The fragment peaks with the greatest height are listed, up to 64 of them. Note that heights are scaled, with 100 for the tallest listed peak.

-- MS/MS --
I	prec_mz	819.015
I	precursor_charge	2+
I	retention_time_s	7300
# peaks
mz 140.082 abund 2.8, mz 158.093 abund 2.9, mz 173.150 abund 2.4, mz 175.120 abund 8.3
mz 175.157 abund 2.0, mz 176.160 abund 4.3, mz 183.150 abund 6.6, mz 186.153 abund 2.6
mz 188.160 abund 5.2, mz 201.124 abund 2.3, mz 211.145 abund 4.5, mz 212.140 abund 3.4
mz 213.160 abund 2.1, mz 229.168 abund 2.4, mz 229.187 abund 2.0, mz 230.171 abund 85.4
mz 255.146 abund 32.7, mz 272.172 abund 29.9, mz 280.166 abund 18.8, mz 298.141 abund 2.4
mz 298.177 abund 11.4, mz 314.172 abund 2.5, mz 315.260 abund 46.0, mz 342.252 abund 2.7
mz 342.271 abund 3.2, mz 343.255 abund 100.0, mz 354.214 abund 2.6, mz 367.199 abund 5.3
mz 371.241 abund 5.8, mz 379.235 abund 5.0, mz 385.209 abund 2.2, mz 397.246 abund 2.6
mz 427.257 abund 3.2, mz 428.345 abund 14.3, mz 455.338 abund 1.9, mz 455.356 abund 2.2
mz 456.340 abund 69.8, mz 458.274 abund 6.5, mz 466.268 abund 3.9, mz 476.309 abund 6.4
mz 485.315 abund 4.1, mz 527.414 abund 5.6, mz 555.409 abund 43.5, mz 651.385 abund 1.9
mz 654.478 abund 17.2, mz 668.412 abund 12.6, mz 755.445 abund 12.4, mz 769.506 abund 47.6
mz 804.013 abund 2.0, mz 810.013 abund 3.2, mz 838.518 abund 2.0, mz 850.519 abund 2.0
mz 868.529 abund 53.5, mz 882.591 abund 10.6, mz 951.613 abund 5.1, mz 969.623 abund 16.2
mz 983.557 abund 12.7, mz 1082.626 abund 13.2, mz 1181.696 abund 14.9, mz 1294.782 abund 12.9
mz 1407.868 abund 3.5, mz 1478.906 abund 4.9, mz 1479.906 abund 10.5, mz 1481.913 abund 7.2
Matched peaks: y1 +R = 175.120, y2 +P = 272.172, y3 +V = 371.241, y4 +S = 458.274, y6 +PI = 668.412, y7 +S = 755.445, y8 +I = 868.529, y9 +D = 983.557, y10 +V = 1082.626, y11 +V = 1181.696, y12 +I = 1294.782, b1 +[TMT6plex]-L = 343.255, b2 +I = 456.340, b3 +V = 555.409, b4 +V = 654.478, b5 +D = 769.506, b6 +I = 882.591, b7 +S = 969.623, y1-NH3 = 158.093, y2-NH3 = 255.146, y3-NH3 = 354.214, y6-NH3 = 651.385, y8-H2O = 850.519, b7-H2O = 951.613, a1 = 315.260, a2 = 428.345, a3 = 527.414, precursor-H2O++ = 810.013, int PI-CO = 183.150, int IS = 201.124, int PI = 211.145, int IV = 213.160, int ISP-H2O = 280.166, int ISP = 298.177, int VVD = 314.172, int SPIS = 385.209, int PISV = 397.246, int IVVD = 427.257, intact tag = 230.171
ID: [TMT6plex]-LIVVDISPISVPR
Estimated confidence: 99%
Not ruled out: none
Modifications: a TMT 6/10/11-plex tag on the N-terminus | Monoisotopic mass: 1636.0126 Da | Intensity explained: 89% | Order not fixed by the main ion series: P8-I9

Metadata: In terms of species, the sample is from Drosophila melanogaster. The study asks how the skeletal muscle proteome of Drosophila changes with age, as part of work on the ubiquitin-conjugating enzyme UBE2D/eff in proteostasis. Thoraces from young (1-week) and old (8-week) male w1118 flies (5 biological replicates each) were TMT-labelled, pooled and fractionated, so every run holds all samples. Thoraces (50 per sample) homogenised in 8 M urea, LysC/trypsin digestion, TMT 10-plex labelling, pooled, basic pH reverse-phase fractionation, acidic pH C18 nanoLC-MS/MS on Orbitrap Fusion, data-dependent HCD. Recorded for this sample: run type: fraction series; strain: w1118; material: thorax (skeletal muscle), male; mixed conditions: age 1 week and 8 weeks; fraction: 14. The sample was digested using trypsin. Acquired on Orbitrap Fusion with HCD.